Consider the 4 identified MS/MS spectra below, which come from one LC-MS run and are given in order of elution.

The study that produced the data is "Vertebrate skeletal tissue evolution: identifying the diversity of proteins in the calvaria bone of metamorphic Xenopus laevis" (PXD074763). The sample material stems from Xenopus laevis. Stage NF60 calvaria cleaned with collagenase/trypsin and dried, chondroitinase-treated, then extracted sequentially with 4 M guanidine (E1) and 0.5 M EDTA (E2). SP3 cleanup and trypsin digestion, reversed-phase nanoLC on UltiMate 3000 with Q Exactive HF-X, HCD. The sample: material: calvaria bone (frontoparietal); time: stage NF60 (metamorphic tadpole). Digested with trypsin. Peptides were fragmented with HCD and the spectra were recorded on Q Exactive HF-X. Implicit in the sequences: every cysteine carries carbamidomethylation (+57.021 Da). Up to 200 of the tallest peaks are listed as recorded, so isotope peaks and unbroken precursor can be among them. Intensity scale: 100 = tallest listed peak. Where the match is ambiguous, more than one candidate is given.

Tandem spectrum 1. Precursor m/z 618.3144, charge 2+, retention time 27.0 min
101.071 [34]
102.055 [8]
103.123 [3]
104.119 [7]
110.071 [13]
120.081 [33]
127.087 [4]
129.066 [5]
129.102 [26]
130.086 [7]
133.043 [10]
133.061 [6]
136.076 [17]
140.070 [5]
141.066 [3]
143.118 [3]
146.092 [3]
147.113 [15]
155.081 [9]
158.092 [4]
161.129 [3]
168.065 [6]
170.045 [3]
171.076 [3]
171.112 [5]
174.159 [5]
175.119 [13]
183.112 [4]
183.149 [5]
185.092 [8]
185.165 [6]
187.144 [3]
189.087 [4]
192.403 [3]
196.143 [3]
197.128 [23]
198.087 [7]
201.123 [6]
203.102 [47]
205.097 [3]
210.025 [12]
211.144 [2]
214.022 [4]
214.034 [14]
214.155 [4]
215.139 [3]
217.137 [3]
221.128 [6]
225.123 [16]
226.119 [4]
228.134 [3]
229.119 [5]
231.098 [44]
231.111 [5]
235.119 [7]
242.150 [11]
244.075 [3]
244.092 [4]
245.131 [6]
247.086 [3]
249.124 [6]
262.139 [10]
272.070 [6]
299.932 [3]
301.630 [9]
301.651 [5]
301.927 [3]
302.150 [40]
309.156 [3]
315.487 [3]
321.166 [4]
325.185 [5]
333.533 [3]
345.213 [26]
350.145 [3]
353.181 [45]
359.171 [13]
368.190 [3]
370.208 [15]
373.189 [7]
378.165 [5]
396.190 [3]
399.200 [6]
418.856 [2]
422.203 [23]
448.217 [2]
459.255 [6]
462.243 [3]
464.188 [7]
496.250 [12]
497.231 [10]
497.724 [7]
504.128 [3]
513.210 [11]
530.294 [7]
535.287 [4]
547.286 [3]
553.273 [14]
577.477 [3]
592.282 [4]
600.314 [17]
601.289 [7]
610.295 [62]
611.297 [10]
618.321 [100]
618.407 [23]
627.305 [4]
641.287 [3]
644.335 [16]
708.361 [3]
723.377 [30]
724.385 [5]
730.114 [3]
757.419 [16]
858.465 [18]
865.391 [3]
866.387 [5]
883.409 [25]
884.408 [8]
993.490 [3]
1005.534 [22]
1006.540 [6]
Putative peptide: TEFTLNANPTK (99%)
Assignments:
m/z 102.055: Imm-E
m/z 120.081: Imm-F
m/z 129.102: y(1)-H2O
m/z 130.086: y(1)-NH3
m/z 147.113: y(1)
m/z 203.102: a(2)
m/z 231.098: b(2)
m/z 345.213: y(3)
m/z 370.208: y(7)-H2O++
m/z 378.165: b(3)
m/z 459.255: y(4)
m/z 530.294: y(5)
m/z 618.321: prec++
m/z 627.305: y(6)-NH3
m/z 644.335: y(6)
m/z 757.419: y(7)
m/z 858.465: y(8)
m/z 1005.534: y(9)
m/z 1006.540: y(9) 13C

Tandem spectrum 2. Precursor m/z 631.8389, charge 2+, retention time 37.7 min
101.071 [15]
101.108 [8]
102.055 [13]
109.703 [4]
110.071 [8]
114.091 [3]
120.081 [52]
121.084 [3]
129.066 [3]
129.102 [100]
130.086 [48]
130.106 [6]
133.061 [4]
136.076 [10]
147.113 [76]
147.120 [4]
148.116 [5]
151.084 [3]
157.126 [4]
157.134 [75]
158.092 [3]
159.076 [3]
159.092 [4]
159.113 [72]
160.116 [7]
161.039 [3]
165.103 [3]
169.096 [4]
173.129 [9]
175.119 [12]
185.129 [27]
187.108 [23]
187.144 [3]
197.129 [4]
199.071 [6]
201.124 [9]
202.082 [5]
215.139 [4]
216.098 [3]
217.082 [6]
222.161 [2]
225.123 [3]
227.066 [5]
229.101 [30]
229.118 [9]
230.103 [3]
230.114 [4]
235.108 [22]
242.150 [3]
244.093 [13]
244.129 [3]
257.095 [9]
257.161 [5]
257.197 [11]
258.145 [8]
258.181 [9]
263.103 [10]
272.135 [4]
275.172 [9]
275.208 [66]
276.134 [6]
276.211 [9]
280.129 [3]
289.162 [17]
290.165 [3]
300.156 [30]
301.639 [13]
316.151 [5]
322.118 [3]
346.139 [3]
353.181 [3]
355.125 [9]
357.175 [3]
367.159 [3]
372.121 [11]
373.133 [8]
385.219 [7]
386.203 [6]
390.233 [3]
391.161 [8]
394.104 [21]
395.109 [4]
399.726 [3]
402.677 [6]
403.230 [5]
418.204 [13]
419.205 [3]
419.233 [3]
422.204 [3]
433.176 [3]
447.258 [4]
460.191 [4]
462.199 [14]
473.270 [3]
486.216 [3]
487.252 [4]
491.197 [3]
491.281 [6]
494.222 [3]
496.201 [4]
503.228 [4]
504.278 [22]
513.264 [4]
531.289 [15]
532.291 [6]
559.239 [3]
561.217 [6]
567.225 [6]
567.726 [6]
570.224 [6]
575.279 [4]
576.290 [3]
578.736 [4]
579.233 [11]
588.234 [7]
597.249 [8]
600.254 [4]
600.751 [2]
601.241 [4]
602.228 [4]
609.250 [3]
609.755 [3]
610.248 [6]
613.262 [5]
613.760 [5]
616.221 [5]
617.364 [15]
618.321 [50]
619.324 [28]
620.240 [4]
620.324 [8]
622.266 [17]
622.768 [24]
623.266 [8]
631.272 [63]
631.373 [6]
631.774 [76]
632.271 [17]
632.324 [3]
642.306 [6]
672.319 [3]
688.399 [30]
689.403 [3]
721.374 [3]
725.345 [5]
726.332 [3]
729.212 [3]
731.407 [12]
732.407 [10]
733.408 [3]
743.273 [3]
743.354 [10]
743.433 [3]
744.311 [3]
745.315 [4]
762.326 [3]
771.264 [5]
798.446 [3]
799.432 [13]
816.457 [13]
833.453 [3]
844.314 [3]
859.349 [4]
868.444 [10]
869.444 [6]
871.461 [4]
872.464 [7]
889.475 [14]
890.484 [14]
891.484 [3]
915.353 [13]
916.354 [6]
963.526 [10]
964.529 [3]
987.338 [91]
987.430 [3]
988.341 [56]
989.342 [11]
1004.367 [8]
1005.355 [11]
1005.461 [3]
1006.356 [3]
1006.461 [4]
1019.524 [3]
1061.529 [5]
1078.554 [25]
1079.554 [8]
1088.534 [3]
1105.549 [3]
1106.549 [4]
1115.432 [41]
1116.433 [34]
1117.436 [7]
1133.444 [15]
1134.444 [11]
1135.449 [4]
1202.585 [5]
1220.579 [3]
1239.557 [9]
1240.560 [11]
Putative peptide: AIDFQALTQQK (99%)
Assignments:
m/z 101.071: Imm-Q
m/z 101.108: Imm-K
m/z 120.081: Imm-F
m/z 121.084: Imm-F 13C
m/z 129.102: y(1)-H2O
m/z 130.086: y(1)-NH3
m/z 130.106: y(1)-H2O 13C
m/z 147.113: y(1)
m/z 148.116: y(1) 13C
m/z 157.134: a(2)
m/z 185.129: b(2)
m/z 257.161: y(2)-H2O
m/z 258.145: y(2)-NH3
m/z 275.172: y(2)
m/z 300.156: b(3)
m/z 385.219: y(3)-H2O
m/z 386.203: y(3)-NH3
m/z 391.161: internal-DFQ
m/z 399.726: y(7)-H2O++
m/z 403.230: y(3)
m/z 462.199: internal-DFQA
m/z 487.252: y(4)-NH3
m/z 504.278: y(4)
m/z 575.279: b(5)
m/z 617.364: y(5)
m/z 688.399: y(6)
m/z 689.403: y(6) 13C
m/z 798.446: y(7)-H2O
m/z 799.432: y(7)-NH3
m/z 816.457: y(7)
m/z 963.526: y(8)
m/z 964.529: y(8) 13C
m/z 1061.529: y(9)-NH3
m/z 1078.554: y(9)
m/z 1079.554: y(9) 13C

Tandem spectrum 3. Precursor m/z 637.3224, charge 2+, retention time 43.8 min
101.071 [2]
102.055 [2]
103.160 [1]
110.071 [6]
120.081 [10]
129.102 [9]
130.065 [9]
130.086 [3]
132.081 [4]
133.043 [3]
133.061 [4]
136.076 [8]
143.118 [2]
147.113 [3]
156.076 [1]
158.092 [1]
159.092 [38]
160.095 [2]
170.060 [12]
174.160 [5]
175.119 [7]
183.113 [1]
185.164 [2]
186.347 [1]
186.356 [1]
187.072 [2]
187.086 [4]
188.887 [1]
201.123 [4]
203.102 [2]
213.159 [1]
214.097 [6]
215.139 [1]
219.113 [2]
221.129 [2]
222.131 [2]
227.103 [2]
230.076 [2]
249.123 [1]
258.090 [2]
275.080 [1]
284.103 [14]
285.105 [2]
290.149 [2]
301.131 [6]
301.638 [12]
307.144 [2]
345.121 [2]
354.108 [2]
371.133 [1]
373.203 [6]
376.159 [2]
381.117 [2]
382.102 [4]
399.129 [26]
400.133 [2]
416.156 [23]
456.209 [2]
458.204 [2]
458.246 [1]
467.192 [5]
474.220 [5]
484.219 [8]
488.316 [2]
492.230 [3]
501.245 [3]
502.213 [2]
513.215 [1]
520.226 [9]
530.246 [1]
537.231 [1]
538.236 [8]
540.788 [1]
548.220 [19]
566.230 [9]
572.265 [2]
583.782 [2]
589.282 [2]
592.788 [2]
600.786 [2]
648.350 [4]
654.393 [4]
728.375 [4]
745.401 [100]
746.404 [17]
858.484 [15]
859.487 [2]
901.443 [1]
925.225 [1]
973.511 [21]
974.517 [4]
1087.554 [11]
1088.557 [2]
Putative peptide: WNDIPCSLLR (99%)
Assignments:
m/z 133.043: Imm-C(cam)
m/z 158.092: y(1)-NH3
m/z 159.092: Imm-W
m/z 160.095: Imm-W 13C
m/z 175.119: y(1)
m/z 183.113: internal-SL-H2O
m/z 201.123: internal-SL
m/z 230.076: internal-ND
m/z 258.090: internal-PC
m/z 284.103: b(2)-NH3
m/z 285.105: b(2)-NH3 13C
m/z 301.131: b(2)
m/z 345.121: internal-PCS
m/z 373.203: y(6)++
m/z 399.129: b(3)-NH3
m/z 400.133: b(3)-NH3 13C
m/z 416.156: b(3)
m/z 458.204: internal-IPCS
m/z 488.316: y(4)
m/z 648.350: y(5)
m/z 728.375: y(6)-NH3
m/z 745.401: y(6)
m/z 746.404: y(6) 13C
m/z 858.484: y(7)
m/z 859.487: y(7) 13C
m/z 973.511: y(8)
m/z 974.517: y(8) 13C
m/z 1087.554: y(9)
m/z 1088.557: y(9) 13C

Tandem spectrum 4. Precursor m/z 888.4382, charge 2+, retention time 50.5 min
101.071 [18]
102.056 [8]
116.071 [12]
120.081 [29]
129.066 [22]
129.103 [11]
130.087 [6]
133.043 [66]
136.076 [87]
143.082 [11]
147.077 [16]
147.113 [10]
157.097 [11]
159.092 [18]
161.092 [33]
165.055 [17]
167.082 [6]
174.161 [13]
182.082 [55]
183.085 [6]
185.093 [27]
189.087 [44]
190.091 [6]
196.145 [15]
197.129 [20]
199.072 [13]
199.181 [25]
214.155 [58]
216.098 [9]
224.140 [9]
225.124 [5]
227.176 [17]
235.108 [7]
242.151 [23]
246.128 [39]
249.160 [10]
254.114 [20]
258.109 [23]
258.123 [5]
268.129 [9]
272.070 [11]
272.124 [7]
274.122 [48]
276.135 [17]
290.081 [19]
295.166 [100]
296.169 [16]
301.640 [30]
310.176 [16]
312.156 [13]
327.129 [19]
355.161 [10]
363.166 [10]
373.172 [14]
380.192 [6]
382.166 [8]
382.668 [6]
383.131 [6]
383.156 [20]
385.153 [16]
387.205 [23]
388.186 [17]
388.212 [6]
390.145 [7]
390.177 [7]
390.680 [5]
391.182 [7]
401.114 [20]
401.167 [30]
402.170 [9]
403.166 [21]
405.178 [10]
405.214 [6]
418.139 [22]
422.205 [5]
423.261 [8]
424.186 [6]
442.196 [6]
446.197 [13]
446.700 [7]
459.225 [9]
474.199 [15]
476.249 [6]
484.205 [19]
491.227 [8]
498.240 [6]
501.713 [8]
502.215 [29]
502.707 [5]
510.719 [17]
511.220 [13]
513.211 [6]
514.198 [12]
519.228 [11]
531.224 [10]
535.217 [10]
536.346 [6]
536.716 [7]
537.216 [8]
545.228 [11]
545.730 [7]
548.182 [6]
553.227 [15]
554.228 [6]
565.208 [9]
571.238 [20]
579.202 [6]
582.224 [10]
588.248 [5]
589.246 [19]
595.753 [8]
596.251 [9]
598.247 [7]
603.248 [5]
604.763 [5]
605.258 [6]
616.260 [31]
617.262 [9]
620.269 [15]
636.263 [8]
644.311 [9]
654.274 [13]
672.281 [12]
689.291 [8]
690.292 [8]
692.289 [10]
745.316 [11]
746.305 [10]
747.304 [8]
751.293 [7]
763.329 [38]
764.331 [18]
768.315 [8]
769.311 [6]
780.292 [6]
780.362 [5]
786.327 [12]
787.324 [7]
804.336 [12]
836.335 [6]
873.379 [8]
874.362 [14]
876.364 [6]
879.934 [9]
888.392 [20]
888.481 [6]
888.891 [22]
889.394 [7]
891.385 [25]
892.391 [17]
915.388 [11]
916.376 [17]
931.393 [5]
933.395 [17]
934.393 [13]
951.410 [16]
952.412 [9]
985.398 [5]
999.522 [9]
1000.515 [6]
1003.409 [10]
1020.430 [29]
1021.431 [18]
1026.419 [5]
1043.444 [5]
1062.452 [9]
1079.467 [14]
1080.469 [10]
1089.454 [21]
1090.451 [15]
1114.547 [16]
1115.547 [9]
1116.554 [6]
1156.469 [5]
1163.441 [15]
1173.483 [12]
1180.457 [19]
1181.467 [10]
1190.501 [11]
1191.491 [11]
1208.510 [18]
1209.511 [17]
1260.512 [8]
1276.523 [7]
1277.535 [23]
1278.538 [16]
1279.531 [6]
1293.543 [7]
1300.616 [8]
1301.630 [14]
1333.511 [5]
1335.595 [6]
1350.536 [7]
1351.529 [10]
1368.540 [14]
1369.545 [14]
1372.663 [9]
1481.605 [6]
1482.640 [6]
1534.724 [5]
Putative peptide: QIYAWDDGYQIIYK (90%)
Assignments:
m/z 101.071: a(1)
m/z 129.103: y(1)-H2O
m/z 130.087: y(1)-NH3
m/z 136.076: Imm-Y
m/z 147.113: y(1)
m/z 159.092: Imm-W
m/z 214.155: a(2)
m/z 224.140: b(2)-H2O
m/z 225.124: b(2)-NH3
m/z 242.151: b(2)
m/z 310.176: y(2)
m/z 387.205: b(3)-H2O
m/z 388.186: b(3)-NH3
m/z 388.212: b(3)-H2O 13C
m/z 405.214: b(3)
m/z 423.261: y(3)
m/z 459.225: b(4)-NH3
m/z 476.249: b(4)
m/z 536.346: y(4)
m/z 644.311: b(5)-H2O
m/z 874.362: b(7)-H2O
m/z 879.934: prec-NH3++
m/z 931.393: b(8)-H2O
m/z 999.522: y(8)
m/z 1114.547: y(9)
m/z 1115.547: y(9) 13C
m/z 1116.554: y(9) 13C2
m/z 1300.616: y(10)
m/z 1335.595: b(11)-H2O
m/z 1534.724: y(12)